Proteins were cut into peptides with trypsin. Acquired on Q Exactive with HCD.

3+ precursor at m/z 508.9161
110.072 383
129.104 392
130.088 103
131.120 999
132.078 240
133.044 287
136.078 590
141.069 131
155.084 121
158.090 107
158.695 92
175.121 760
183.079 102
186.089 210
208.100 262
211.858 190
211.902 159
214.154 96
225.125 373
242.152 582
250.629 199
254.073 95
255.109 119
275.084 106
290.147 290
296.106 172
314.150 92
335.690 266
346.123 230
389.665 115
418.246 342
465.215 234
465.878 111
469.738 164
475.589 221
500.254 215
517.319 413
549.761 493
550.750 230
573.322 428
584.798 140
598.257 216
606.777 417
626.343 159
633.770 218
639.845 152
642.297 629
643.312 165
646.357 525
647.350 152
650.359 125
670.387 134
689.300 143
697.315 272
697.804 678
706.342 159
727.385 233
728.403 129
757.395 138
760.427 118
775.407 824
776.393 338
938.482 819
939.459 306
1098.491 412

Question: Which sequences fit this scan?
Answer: LQANC[Carbamidomethyl]YEEVKDR [firm]

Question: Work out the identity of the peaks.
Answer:
133.044  imm(C(cam))
136.078  imm(Y)
175.121  y1
186.089  int AN
214.154  a2
225.125  b2-NH3
242.152  b2
275.084  int NC[Carbamidomethyl]
290.147  y2
314.150  int QAN
346.123  int ANC[Carbamidomethyl]
418.246  y3
469.738  y7++
517.319  y4
549.761  y8++
598.257  y9-NH3++
606.777  y9++
642.297  y10++
646.357  y5
697.315  y11-H2O++
697.804  y11-NH3++
757.395  y6-H2O
775.407  y6
938.482  y7
1098.491  y8